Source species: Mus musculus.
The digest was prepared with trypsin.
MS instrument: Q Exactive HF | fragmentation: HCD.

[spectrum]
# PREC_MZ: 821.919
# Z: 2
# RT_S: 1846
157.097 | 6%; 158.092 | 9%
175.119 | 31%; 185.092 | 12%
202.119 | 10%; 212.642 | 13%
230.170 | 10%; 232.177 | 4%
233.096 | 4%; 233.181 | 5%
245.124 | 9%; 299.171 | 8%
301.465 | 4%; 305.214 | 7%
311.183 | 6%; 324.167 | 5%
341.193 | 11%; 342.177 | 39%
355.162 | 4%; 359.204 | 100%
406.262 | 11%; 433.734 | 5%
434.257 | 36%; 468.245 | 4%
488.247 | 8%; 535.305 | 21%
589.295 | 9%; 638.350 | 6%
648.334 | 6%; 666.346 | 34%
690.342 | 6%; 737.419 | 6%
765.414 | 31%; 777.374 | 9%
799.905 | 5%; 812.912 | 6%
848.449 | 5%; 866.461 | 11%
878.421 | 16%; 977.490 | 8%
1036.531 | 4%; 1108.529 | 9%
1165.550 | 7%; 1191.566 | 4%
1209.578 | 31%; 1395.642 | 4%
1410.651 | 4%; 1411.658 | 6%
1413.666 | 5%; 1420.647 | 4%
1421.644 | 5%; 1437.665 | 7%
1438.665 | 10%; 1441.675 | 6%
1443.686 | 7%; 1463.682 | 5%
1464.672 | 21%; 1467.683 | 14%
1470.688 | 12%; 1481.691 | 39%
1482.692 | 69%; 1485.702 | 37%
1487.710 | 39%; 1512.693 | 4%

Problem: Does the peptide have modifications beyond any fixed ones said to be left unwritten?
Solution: Yes, this peptide has a TMTpro tag on the N-terminus and deamidation on Q11.

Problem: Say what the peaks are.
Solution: y1 175.119; y7 777.374; y8 878.421; y9 977.490; y10 1108.529; b1 406.262; b2 535.305; b3 666.346; b4 765.414; b5 866.461; y1-NH3 158.092; b3-H2O 648.334; b5-H2O 848.449; a3 638.350; a4 737.419; p-H2O 2+ 812.912; intact tag 305.214

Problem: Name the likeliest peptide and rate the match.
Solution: (tmtpro)-TEMVTISDASQ(deam)R
Confidence in the match: high

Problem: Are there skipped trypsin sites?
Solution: There are none.

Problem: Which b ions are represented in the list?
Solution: b1, b2, b3, b4 and b5.

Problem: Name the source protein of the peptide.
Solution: Band 4.1-like protein 2 (Epb41l2, O70318), residues 858 to 869.